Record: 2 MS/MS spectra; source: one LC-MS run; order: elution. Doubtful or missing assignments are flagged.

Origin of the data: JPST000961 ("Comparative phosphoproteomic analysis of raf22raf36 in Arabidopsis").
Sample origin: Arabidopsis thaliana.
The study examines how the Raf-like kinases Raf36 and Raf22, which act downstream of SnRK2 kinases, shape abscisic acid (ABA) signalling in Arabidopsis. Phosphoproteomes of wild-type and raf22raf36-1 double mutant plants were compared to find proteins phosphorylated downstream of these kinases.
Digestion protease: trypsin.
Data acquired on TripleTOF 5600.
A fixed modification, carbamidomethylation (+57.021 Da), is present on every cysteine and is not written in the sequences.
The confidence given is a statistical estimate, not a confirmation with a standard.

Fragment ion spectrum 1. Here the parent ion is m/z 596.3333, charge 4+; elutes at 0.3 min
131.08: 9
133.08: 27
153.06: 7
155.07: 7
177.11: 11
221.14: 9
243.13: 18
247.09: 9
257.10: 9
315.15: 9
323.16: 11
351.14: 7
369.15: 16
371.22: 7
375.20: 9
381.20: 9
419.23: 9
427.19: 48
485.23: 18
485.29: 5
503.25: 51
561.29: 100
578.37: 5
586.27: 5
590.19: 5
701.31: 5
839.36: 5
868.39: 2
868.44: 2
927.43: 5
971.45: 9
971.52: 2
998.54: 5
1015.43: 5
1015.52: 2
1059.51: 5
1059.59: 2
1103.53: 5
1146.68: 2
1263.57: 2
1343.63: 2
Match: not identified

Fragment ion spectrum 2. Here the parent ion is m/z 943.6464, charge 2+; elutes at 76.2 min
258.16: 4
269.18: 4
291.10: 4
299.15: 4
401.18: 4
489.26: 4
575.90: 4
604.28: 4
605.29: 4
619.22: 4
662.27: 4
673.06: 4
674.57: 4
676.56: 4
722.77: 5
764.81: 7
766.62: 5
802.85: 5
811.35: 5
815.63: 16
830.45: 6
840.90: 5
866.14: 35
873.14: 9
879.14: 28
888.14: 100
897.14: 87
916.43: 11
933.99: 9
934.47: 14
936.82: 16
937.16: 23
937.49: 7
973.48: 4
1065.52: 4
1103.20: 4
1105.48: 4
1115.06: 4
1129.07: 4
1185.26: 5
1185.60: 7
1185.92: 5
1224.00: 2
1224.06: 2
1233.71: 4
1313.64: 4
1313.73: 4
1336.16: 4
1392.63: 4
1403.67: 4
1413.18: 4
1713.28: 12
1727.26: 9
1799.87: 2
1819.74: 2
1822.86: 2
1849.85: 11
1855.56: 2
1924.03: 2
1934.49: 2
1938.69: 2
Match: none found